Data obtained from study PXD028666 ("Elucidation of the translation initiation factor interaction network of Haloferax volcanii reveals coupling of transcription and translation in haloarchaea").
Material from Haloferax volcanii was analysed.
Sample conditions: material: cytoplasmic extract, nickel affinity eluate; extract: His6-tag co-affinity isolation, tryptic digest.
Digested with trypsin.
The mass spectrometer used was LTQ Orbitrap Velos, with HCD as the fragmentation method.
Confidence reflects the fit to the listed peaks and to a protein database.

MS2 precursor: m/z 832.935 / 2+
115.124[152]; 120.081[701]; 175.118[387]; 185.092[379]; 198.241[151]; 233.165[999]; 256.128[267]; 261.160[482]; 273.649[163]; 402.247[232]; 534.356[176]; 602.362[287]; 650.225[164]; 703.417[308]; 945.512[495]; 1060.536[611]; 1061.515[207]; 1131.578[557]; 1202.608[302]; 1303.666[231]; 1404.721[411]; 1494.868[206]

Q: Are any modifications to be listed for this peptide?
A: Negative.

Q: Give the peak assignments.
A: immonium F (120.081), y1 (175.118), a2 (233.165), b2 (261.160), y3 (402.247), y5 (602.362), y6 (703.417), y8 (945.512), y9 (1060.536), y10 (1131.578), y11 (1202.608), y12 (1303.666), y13 (1404.721)

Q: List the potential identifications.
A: IFTTAADNQTTVQVR
Reliability: 0.99